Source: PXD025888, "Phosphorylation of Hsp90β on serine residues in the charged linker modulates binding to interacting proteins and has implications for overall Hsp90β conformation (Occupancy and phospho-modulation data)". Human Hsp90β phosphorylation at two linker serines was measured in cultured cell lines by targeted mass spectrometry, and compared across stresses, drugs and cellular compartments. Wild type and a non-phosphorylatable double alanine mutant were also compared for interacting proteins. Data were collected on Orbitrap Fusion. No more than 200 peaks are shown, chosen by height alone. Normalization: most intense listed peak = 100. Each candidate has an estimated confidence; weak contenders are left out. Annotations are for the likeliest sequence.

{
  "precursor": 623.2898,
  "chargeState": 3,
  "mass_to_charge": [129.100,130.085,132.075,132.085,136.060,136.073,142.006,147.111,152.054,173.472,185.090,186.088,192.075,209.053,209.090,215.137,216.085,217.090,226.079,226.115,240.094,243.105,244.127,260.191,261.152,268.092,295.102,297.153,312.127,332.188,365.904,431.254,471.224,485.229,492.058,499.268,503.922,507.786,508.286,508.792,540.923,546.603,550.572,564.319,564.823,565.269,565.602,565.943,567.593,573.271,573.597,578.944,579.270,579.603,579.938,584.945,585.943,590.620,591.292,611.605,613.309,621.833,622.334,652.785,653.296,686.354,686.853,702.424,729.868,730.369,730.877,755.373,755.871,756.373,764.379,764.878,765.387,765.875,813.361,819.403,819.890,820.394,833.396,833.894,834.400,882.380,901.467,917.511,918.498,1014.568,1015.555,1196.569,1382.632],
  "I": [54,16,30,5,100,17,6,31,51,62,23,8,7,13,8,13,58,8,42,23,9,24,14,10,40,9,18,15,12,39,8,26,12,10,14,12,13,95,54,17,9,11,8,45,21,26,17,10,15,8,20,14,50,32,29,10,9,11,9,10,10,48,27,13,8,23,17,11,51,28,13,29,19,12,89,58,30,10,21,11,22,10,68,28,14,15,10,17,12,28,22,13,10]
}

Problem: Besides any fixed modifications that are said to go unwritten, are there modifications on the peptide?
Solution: Yes, the peptide has phosphorylation on S3.

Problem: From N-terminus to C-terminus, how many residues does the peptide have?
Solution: 16 amino acid residues.

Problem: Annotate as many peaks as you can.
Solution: 507.786 (y9++), 764.379 (y14-H3PO4++), 764.878 (y14-H3PO4++ isotope), 129.100 (y1-H2O), 508.286 (y9++ isotope), 729.868 (y13++), 564.319 (y10++), 226.079 (b2-NH3), 261.152 (y2), 332.188 (y3), 147.111 (y1), 765.387 (y14-H3PO4++ 2nd isotope), 1014.568 (y9), 730.369 (y13++ isotope), 431.254 (y4), 243.105 (b2), 686.354 (y12++), 1015.555 (y9 isotope), 813.361 (y14++), 564.823 (y10++ isotope), 508.792 (y9++ 2nd isotope), 686.853 (y12++ isotope), 130.085 (y1-NH3), 244.127 (y2-NH3), 730.877 (y13++ 2nd isotope), 471.224 (int(RDAQ)), 499.268 (y9-NH3++), 312.127 (b3-H3PO4), 590.620 (precursor-H3PO4+++), 901.467 (y8)

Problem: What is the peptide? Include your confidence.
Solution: NQS(+79.97)SEDILRDAQVANK
ID confidence: 0.90
Could also be: NQSS(+79.97)EDILRDAQVANK (confidence 0.05)

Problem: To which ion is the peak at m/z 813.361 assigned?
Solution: Ion y14++ is the peak at m/z 813.361: the last 14 residues (SSEDILRDAQVANK), charge 2+.

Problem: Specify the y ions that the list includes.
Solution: y1, y2, y3, y4, y8, y9, y10, y12, y13 and y14.

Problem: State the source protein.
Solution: Apoptosis-stimulating of p53 protein 2 (TP53BP2, Q13625), residues 478 to 493.